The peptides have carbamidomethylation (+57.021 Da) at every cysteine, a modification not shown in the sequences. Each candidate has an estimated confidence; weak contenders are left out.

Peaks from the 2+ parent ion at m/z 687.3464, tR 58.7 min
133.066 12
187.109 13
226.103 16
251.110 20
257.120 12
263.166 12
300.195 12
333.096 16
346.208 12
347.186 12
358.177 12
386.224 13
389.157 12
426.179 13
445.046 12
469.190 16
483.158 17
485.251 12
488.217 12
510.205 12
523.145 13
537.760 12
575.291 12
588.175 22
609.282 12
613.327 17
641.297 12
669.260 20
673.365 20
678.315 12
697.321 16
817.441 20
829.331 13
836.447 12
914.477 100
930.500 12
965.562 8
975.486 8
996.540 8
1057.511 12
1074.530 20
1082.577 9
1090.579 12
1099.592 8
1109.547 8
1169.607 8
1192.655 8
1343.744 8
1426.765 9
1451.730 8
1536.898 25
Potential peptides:
#1 SVICPLELDEAK	high, 90%
Mods: only the fixed ones | Molecular formula: C59H100N14O21S | Share of listed intensity explained: 26% | Observed mass: 1372.678 Da | Order taken from the database: S1-V2, L6-D9, E10-K12
Identified fragments:
mz,ion
347.186,y3 +EAK
817.441,y7
914.477,y8 +P
1074.530,y9 +C
537.760,y9^2+
187.109,b2 +SV
300.195,b3 +I
1169.607,y10-H2O

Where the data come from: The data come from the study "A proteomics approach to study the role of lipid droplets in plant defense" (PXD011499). In terms of species, the sample is from Arabidopsis thaliana. Leaves ground in sucrose buffer, filtered, lipid droplets floated by two ultracentrifugations at 100,000 g and concentrated; proteins digested and analysed by LC-MS/MS on a TripleTOF 5600. Digestion protease: trypsin. MS/MS acquired on TripleTOF 5600.